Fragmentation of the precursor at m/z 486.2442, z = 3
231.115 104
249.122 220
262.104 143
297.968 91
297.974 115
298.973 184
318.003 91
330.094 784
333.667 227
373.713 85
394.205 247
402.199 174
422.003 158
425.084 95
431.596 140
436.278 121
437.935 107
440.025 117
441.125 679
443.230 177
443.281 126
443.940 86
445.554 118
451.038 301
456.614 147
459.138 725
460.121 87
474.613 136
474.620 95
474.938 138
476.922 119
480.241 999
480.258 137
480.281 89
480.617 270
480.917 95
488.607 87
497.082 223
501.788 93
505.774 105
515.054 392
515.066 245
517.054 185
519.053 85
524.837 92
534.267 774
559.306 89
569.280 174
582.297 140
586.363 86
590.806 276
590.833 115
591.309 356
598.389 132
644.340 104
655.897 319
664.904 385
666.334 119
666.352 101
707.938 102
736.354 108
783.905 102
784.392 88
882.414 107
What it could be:
1. EFLGKSEPERQH | 0.90
Modifications: none; Formula: C63H97N19O21; Calculated mass: 1455.7106 Da; Mass error: +0.1 ppm; Source protein: Lysophosphatidylserine lipase ABHD12 (Abhd12, Q99LR1); Precursor neutral mass: 1455.711 Da
Fragment annotation:
480.24 parent-H2O+++
534.27 y9++
591.31 y10++ M+1
590.81 y10++
394.21 y10+++
333.67 y5++
249.12 a2+
443.23 y11+++
402.20 int(GKSE)
569.28 y4+
582.30 y10-NH3++
666.33 y5+
882.41 y7+
644.34 b6-H2O+

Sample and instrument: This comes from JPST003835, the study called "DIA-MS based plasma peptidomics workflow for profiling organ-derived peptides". The sample was sourced from Mus musculus. Experimental condition: material: hippocampus; extract: endogenous peptide extract. Measurement was carried out with no protease digestion. Run on timsTOF HT.